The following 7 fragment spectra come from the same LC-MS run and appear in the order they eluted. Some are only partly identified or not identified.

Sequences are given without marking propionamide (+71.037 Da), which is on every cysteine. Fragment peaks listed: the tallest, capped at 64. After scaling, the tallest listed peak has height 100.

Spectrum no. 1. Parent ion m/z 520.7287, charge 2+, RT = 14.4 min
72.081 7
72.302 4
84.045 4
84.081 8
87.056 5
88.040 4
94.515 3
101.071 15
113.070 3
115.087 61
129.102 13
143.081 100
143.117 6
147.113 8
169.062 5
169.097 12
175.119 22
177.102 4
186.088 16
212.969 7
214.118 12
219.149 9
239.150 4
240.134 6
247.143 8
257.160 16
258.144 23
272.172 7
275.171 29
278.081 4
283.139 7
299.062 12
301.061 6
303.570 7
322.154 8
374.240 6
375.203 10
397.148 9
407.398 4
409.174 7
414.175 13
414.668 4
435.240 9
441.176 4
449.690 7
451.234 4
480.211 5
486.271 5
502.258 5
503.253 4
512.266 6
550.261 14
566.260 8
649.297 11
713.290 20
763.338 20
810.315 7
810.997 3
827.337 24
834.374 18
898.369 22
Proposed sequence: AAANM(diox)DLM(ox)R
Estimated probability: 90%
What each peak is: 175.119 y1 +R, 322.154 y2 +M(ox), 435.240 y3 +L, 550.261 y4 +D, 713.290 y5 +M(diox), 827.337 y6 +N, 414.175 y6^2, 898.369 y7 +A, 449.690 y7^2, 143.081 b2 +AA, 214.118 b3 +A, 649.297 y5-CH4SO, 763.338 y6-CH4SO, 810.315 y6-NH3, 834.374 y7-CH4SO, 441.176 y7-NH3^2, 115.087 a2, 186.088 internal AN, 278.081 internal NM(diox), 87.056 imm. N, 88.040 imm. D

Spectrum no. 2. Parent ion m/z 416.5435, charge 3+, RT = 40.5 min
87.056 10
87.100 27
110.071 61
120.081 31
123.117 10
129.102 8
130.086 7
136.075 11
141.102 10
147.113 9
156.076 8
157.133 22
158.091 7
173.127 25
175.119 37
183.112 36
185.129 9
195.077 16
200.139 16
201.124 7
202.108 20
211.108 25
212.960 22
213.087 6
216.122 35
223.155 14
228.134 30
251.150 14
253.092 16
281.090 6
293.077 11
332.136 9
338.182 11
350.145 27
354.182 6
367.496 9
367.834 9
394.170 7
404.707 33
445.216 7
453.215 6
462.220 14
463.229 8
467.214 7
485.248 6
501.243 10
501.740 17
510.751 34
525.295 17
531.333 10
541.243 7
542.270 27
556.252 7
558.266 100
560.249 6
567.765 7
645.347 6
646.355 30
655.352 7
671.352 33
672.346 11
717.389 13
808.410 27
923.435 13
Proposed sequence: INPDH(ox)IGFYR
Estimated probability: 25%
What each peak is: 175.119 y1 +R, 338.182 y2 +Y, 485.248 y3 +F, 542.270 y4 +G, 655.352 y5 +I, 808.410 y6 +H(ox), 404.707 y6^2, 923.435 y7 +D, 462.220 y7^2, 510.751 y8^2 +P, 567.765 y9^2 +N, 228.134 b2 +IN, 158.091 y1-NH3, 453.215 y7-H2O^2, 501.740 y8-H2O^2, 211.108 b2-NH3, 200.139 a2, 87.056 imm. N, 110.071 imm. H, 120.081 imm. F, 136.075 imm. Y

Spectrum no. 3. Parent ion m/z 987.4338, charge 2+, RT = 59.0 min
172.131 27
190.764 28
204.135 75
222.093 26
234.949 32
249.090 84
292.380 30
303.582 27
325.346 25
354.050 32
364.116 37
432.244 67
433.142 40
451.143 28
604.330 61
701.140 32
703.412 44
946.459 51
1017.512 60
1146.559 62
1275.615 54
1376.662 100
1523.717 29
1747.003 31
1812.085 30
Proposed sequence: M(ox)TDSFTEQ(deam)ADQVTAEVGK
Estimated probability: 98%
What each peak is: 204.135 y2 +GK, 432.244 y4 +EV, 604.330 y6 +TA, 703.412 y7 +V, 1017.512 y10 +ADQ, 1146.559 y11 +Q(deam), 1275.615 y12 +E, 1376.662 y13 +T, 1523.717 y14 +F, 249.090 b2 +M(ox)T, 364.116 b3 +D, 451.143 b4 +S, 433.142 b4-H2O

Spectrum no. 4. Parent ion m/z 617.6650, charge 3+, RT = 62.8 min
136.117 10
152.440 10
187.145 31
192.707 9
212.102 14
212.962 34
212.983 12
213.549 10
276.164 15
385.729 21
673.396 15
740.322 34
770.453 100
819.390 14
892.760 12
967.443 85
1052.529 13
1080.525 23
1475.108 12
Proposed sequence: TTPNKTPPGADPKQLER at M+1
Estimated probability: 60%
What each peak is: 673.396 y5, 770.453 y6 +P, 385.729 y6^2, 1080.525 b11

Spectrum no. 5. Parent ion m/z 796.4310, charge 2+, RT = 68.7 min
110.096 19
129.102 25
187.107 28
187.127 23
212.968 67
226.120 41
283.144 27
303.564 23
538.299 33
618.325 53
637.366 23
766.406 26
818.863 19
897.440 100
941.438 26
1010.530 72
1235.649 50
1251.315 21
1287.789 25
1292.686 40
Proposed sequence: VSLGPQIMEVTVYR
Estimated probability: 99%
What each peak is: 538.299 y4, 637.366 y5 +V, 766.406 y6 +E, 897.440 y7 +M, 1010.530 y8 +I, 1235.649 y10 +PQ, 618.325 y10^2, 1292.686 y11 +G, 187.107 b2 +VS, 226.120 internal PQ

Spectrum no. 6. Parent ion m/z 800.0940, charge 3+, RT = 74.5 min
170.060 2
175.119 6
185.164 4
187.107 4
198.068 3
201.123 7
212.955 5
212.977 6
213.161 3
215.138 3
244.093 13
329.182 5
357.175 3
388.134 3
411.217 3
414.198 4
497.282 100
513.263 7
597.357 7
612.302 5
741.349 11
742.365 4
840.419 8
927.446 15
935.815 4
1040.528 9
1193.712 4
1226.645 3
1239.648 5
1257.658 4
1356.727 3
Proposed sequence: AGDLGVDLTSKLSVISVEDPPQR at M+2
Estimated probability: 99%
What each peak is: 175.119 y1 +R, 497.282 y4 +PPQ, 612.302 y5 +D, 741.349 y6 +E, 840.419 y7 +V, 927.446 y8 +S, 1040.528 y9 +I, 1226.645 y11 +SV, 244.093 b3 +AGD, 357.175 b4 +L, 414.198 b5 +G, 513.263 b6 +V, 1257.658 b13, 1356.727 b14 +V, 1239.648 b13-H2O, 329.182 a4, 185.164 internal VI-CO, 187.107 internal SV, 201.123 internal LS, 213.161 internal VI, 215.138 internal LT

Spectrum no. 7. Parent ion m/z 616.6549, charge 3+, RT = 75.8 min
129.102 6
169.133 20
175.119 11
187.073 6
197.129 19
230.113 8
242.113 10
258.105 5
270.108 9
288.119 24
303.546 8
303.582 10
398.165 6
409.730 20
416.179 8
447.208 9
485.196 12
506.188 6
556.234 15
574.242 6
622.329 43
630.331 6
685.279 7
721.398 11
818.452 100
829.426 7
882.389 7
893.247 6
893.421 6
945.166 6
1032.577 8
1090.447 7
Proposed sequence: (fo)-SATQSAEITIPVTFQAR
Estimated probability: 85%
What each peak is: 175.119 y1 +R, 622.329 y5, 721.398 y6 +V, 818.452 y7 +P, 409.730 y7^2, 1032.577 y9 +TI, 187.073 b2 +(fo)-SA, 288.119 b3 +T, 416.179 b4 +Q, 574.242 b6 +SA, 270.108 b3-H2O, 398.165 b4-H2O, 485.196 b5-H2O, 556.234 b6-H2O, 685.279 b7-H2O, 169.133 internal PV-CO, 197.129 internal PV, 230.113 internal TQ

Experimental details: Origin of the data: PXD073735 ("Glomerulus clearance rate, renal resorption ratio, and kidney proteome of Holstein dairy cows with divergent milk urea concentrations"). The origin of the sample is Bos taurus. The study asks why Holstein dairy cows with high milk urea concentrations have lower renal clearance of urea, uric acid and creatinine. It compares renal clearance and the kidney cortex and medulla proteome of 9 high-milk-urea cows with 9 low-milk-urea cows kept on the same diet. Sample details: strain: German Holstein; material: kidney cortex and medulla; medium: total mixed ration, 15% crude protein. The sample was digested using trypsin. Source instrument: Q Exactive HF.